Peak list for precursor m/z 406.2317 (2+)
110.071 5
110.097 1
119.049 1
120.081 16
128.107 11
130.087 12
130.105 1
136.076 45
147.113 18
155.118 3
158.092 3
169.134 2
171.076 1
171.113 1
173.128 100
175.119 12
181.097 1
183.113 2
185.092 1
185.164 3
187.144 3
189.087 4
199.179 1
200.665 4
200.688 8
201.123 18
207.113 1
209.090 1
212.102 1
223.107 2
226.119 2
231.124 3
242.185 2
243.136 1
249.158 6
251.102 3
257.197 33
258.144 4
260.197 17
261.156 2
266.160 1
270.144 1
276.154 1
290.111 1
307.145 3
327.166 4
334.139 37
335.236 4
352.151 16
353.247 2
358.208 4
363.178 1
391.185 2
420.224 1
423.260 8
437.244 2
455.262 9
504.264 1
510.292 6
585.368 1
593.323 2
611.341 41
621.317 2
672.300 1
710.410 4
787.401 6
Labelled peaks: y_1-NH3+ 130.09, Imm-Y 136.08, y_1+ 147.11, int TS-H2O 171.08, a_2+ 173.13, b_2-H2O+ 183.11, int TS 189.09, b_2+ 201.12, int SY-CO 223.11, y_2-H2O+ 242.19, int SY 251.10, y_2+ 260.20, int TSY-H2O 334.14, int TSY 352.15, y_3+ 423.26, y_4+ 510.29, y_5+ 611.34, y_6+ 710.41
Peptide matches:
- TVTSYIK: confident, 99%
Mods: none; Calculated monoisotopic mass: 810.4487 Da; Precursor mass error: +0.2 ppm; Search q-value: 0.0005

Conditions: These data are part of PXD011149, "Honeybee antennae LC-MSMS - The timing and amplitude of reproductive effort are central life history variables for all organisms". Material from Apis mellifera was analysed. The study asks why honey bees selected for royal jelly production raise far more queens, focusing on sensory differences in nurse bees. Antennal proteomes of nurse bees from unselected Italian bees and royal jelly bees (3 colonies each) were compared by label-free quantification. Digestion: trypsin. The measurements were made on Q Exactive.